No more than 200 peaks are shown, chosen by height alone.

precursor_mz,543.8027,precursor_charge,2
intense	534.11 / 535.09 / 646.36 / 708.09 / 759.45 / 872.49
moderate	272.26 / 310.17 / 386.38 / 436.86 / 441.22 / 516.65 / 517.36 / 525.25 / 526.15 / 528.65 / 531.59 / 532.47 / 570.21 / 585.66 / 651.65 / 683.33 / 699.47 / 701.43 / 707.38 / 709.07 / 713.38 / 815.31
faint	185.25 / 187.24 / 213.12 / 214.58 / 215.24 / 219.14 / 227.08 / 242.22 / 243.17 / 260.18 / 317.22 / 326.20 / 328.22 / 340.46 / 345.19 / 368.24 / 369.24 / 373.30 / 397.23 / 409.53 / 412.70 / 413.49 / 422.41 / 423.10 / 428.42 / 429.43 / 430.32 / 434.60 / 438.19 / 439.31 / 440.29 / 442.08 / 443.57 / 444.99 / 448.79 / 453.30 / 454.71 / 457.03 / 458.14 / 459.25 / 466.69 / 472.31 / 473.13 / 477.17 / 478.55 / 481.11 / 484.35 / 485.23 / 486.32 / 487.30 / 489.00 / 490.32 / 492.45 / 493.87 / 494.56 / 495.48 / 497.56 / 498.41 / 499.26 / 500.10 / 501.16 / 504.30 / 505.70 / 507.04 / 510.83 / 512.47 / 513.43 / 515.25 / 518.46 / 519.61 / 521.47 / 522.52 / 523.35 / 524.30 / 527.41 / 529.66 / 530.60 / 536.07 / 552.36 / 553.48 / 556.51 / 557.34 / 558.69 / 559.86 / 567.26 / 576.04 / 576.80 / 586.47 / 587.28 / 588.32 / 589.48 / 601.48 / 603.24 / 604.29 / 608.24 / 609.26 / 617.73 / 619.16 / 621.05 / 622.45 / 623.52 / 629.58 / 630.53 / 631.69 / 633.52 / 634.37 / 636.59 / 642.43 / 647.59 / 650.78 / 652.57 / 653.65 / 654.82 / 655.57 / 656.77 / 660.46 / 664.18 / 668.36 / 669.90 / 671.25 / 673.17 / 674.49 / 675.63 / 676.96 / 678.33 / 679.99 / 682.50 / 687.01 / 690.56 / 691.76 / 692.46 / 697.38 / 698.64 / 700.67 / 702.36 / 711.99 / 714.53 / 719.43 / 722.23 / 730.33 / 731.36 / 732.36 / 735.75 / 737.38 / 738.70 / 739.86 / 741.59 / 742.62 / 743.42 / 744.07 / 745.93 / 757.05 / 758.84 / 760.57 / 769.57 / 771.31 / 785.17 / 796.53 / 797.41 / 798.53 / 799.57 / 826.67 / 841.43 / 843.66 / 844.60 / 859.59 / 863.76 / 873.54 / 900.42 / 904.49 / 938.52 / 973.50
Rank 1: LTIIEMNPR
Conf.: firm, 99%
PTMs: none; Molecular formula: C47H83N13O14S; Mass error: +0.5 ppm; Share of listed intensity explained: 34%; Measured neutral mass: 1085.591 Da; Residues whose order the peaks leave open: L1-T2, P8-R9
Ion assignments:
y2: 272.26
y3: 386.38
y4: 517.36
y5: 646.36
y6: 759.45
y7: 872.49
y7 2+: 436.86
b2: 215.24
b4: 441.22
b6: 701.43
b3-H2O: 310.17
b5-H2O: 552.36
b6-H2O: 683.33
b7-NH3: 798.53
a2: 187.24
prec-H2O 2+: 535.09
b4 M+1: 442.08
y4 M+1: 518.46
b5-H2O M+1: 553.48
b6 M+1: 702.36
y6 M+1: 760.57
b7-NH3 M+1: 799.57
y7 M+1: 873.54

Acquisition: The study covers Bathymodiolus thermophilus and Bathymodiolus azoricus. Experimental condition: material: gill tissue. Protease: trypsin. Fragment m/z values are accurate only to about 0.5.